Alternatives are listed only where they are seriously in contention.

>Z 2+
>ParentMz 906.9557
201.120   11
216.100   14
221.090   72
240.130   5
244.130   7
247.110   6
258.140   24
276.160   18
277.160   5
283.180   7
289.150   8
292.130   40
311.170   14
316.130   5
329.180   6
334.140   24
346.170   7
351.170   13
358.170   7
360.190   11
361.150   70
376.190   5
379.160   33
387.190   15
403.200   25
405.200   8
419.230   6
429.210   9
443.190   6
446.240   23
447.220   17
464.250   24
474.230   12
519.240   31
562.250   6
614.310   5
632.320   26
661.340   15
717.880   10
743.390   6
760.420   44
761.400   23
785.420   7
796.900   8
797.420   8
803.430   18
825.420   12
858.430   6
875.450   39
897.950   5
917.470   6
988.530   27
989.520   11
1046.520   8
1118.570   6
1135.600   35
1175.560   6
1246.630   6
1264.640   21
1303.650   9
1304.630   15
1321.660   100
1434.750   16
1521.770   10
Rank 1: YGASIGEFIDKLNEEK - 99%
Modified residues: none; Molecular formula: C81H125N19O28; Precursor mass error: +1.5 ppm; Share of listed intensity explained: 76%; Bonds covered: 14 of 15; From protein: ATP synthase peripheral stalk subunit b, mitochondrial (Atp5pb, P19511)
Labelled peaks:
- 1321.66: y11
- 221.09: b2
- 361.15: b4-H2O
- 760.42: y6
- 292.13: b3
- 875.45: y7
- 1135.60: y9
- 379.16: b4
- 519.24: y4
- 988.53: y8
- 632.32: y5
- 258.14: y2-H2O
- 334.14: internal-GEF
- 761.40: y13^2
- 1264.64: y10
- 276.16: y2
- 447.22: internal-IGEF
- 1434.75: y12
- 1304.63: y11-NH3
- 661.34: y11^2
- 387.19: y3-H2O
- 216.10: internal-GAS
- 474.23: b5-H2O
- 825.42: y15^2
- 1521.77: y13
- 717.88: y12^2
- 1303.65: y11-H2O
- 796.90: y14^2
- 405.20: y3
- 244.13: internal-DK
- 743.39: y6-NH3
- 858.43: y7-NH3
- 329.18: internal-GASI
- 1118.57: y9-NH3
- 1246.63: y10-H2O
- 897.95: precursor-H2O^2
- 316.13: internal-GEF-H2O
- 614.31: y5-H2O

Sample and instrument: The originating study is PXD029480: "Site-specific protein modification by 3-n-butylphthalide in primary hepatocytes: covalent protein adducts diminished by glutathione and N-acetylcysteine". The sample was obtained from Rattus norvegicus. enzyme=trypsin. Source instrument: Q Exactive HF-X.